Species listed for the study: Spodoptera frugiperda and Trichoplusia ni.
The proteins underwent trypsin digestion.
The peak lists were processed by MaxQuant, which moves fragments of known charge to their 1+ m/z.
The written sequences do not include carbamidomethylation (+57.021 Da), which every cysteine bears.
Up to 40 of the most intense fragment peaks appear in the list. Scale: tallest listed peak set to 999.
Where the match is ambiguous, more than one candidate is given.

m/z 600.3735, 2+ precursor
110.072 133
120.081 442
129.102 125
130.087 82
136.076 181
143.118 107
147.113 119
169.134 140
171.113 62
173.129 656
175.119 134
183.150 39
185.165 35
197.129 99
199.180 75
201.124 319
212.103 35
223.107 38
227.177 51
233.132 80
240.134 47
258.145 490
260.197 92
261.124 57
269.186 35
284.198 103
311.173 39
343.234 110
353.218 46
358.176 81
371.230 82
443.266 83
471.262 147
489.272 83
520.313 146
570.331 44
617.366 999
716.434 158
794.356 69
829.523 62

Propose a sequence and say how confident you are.
1. SLGLIVPPYIK | 99%

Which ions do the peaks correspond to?
147.11,y1
260.20,y2
520.31,y4
617.37,y5
716.43,y6
829.52,y7
201.12,b2
258.15,b3
371.23,b4
129.10,y1-18
130.09,y1-17
240.13,b3-18
353.22,b4-18
173.13,a2
343.23,a4
143.12,internal LG-28
169.13,internal VP-28
171.11,internal LG
197.13,internal VP
199.18,internal LI-28
227.18,internal LI
261.12,internal PY
284.20,internal LGL
358.18,internal PPY
471.26,internal PPYI
136.08,immonium Y

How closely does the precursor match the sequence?
The calculated m/z is 600.3735, so the error is -0.1 ppm.